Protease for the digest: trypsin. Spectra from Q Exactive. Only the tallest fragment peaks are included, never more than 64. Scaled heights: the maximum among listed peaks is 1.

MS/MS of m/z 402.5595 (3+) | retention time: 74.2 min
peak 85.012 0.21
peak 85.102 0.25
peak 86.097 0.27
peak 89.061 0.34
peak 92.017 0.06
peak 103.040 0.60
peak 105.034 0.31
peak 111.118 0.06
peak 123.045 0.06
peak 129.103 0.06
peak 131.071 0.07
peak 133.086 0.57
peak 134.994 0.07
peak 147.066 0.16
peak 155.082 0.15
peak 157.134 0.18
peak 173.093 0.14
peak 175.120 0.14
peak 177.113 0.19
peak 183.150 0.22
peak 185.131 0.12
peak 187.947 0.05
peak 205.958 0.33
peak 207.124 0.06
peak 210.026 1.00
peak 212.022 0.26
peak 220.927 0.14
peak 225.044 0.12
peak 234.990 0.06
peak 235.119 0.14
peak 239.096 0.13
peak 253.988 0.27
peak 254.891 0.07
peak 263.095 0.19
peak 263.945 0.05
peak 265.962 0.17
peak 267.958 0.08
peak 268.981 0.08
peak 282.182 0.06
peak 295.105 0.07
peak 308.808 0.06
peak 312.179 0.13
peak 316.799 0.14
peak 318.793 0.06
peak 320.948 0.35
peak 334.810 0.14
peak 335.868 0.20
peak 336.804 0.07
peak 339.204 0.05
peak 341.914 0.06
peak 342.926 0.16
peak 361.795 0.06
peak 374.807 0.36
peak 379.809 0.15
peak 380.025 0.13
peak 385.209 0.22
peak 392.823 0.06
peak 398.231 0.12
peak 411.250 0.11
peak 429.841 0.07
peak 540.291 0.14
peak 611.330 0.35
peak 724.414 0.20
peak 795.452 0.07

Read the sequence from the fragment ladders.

Precursor: m/z 402.5595; charge: 3+; neutral mass: 1204.657 Da.

y series from the C-terminal end, starting value H2O + H+ (19.018):
y1 175.120: +156.102 = R
y2 312.179: +137.059 = H
y3 411.250: +99.071 = V
y4 540.291: +129.041 = E
y5 611.330: +71.039 = A
y6 724.414: +113.084 = L/I
y7 795.452: +71.038 = A
Last y ion to MH+: 410.21 = a gap, not read here

That gives [410.21]ALAEVHR; these steps do not settle the rest. Read L as L or I.

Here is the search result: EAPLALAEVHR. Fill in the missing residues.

410.21 Da is EAPL, whose residues add up to 410.217.
Calculated mass 1204.656 Da; observed 1204.657 Da.

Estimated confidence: firm
Peak annotations:
| m/z | ion |
|---|---|
| 611.330 | y(5) |
| 86.097 | immonium L/I |
| 335.868 | y(9)+++ |
| 724.414 | y(6) |
| 540.291 | y(4) |
| 175.120 | y(1) |
| 173.093 | a(2) |
| 312.179 | y(2) |
| 398.231 | y(7)++ |
| 411.250 | y(3) |
| 795.452 | y(7) |